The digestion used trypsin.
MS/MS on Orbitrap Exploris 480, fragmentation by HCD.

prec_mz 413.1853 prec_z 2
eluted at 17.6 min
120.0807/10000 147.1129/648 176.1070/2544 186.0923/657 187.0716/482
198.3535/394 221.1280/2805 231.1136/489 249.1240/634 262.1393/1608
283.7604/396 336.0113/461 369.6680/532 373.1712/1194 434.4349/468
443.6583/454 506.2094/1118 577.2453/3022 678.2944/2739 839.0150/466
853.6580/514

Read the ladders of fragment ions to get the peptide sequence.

Precursor: m/z 413.1853; charge: 2+; neutral mass: 824.356 Da.

The y series goes from the C-terminus, and its starting value is water plus a proton (19.018):
y1 147.1129: +128.0951 = K
y2 262.1393: +115.0264 = D
y4 506.2094: +244.0701 = tentatively D + E, or M(+15.99) + P, order unknown
y5 577.2453: +71.0359 = A
y6 678.2944: +101.0491 = T
MH+ - last y ion: 147.07 = F

These singly charged ions give only part of the sequence: FTA(244.0701 Da)DK.

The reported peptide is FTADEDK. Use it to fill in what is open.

The gap of 244.0701 is DE, calculated 244.070.
Its calculated mass is 824.355 Da, and the precursor gives 824.356.

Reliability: 98%
Ion assignments:
- y1, 147.1129
- y2, 262.1393
- y4, 506.2094
- y5, 577.2453
- y6, 678.2944
- b2, 249.1240
- y3-H2O, 373.1712
- b2-H2O, 231.1136
- a2, 221.1280
- int(AD), 187.0716
- Imm-F, 120.0807